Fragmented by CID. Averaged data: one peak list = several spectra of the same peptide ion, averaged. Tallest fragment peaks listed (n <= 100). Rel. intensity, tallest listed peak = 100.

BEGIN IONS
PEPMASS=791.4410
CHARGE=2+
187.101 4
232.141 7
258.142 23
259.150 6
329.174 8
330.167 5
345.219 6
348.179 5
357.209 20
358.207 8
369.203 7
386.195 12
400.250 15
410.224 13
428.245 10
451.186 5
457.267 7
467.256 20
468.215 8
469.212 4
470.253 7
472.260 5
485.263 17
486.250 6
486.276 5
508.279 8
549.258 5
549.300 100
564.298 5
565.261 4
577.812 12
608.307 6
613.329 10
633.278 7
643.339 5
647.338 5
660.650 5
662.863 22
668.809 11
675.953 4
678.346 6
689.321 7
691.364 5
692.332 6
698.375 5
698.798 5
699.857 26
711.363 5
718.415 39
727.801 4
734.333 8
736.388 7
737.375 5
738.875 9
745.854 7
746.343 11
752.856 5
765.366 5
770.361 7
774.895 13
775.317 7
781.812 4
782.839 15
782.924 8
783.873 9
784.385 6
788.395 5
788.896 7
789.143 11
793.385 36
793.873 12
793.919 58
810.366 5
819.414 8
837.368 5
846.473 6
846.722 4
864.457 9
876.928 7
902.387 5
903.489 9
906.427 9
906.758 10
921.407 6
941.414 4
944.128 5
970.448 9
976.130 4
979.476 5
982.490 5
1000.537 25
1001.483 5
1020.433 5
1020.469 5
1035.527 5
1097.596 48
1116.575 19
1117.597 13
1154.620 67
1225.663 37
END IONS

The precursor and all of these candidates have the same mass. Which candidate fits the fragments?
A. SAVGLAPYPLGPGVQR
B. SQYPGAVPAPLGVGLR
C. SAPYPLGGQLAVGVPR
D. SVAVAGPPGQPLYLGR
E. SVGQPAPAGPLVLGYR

D. Count of matched b and y ions: 6 for A, 1 for B, 2 for C, 22 for D and 4 for E.

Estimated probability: 99%
Fragment annotation: 187.101 is b2; 232.141 is y2; 258.142 is b3; 259.150 is b3 M+1; 345.219 is y3; 357.209 is b4; 358.207 is b4 M+1; 400.250 is a5; 428.245 is b5; 457.267 is a6; 467.256 is b6-18; 485.263 is b6; 508.279 is y4; 549.300 is y10^2; 564.298 is b7-18; 577.812 is y11^2; 613.329 is y12^2; 662.863 is y13^2; 698.375 is y14^2; 718.415 is y6; 736.388 is b9; 782.924 is p-17^2; 846.473 is y7; 864.457 is b10; 903.489 is y8; 1000.537 is y9; 1097.596 is y10; 1154.620 is y11; 1225.663 is y12